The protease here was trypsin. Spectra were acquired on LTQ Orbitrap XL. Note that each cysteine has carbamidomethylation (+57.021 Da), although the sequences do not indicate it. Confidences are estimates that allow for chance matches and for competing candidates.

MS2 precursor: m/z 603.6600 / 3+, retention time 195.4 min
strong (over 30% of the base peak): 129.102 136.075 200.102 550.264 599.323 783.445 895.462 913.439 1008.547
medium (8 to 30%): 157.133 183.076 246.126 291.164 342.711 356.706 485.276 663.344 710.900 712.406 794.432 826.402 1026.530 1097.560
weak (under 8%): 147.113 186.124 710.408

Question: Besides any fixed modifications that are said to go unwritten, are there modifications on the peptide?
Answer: No modification to report.

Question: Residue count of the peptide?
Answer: Length: 16 residues.

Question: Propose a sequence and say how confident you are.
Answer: RSLQNIALSYLMQSGK (confident)

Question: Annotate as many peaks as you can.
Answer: 147.11 y1 | 291.16 y3 | 550.26 y5 | 663.34 y6 | 826.40 y7 | 913.44 y8 | 1026.53 y9 | 1097.56 y10 | 485.28 b4 | 599.32 b5 | 712.41 b6 | 356.71 b6^2+ | 783.45 b7 | 129.10 y1-H2O | 186.12 y2-H2O | 136.08 Y immonium

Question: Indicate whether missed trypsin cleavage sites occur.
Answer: Count: 1. Location: after R1.

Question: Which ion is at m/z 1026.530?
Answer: The signal at m/z 1026.530 corresponds to y9, namely the last 9 residues (LSYLMQSGK), charge 1+.

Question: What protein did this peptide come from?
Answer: Aminopeptidase N (pepN, Q88LB8), residues 692 to 707.